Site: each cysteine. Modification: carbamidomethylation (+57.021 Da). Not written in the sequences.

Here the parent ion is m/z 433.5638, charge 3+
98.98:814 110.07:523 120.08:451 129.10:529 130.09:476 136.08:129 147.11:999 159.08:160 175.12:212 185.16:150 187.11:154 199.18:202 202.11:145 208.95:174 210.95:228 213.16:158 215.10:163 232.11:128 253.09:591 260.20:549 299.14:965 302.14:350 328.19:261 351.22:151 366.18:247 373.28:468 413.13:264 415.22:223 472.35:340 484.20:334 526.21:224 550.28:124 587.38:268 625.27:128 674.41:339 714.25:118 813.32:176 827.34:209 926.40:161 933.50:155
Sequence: LDHCVSDVLIK 99%
Modified residues: only the fixed ones | Calculated monoisotopic mass: 1297.6700 Da | Error: -0.3 ppm | Matched intensity: 66% | Bonds covered: 8 of 10
Marked peaks: Imm-H (110.07), y1-H2O (129.10), y1-NH3 (130.09), y1 (147.11), int. VL-CO (185.16), int. VS (187.11), int. VL (213.16), int. DV (215.10), int. DH (253.09), y2 (260.20), int. VSD (302.14), int. DVL (328.19), b3 (366.18), y3 (373.28), int. DHC (413.13), int. SDVL (415.22), y4 (472.35), int. HCVS (484.20), b4 (526.21), y5 (587.38), b5 (625.27), y6 (674.41), b7 (827.34), b8 (926.40), y8 (933.50)

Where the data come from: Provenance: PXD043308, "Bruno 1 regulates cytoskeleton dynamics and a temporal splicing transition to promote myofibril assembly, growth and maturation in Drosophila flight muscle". The sample was prepared from Drosophila melanogaster. The sample: material: flight muscle. Cleaved with trypsin. Fragmentation: HCD; instrument: Q Exactive HF.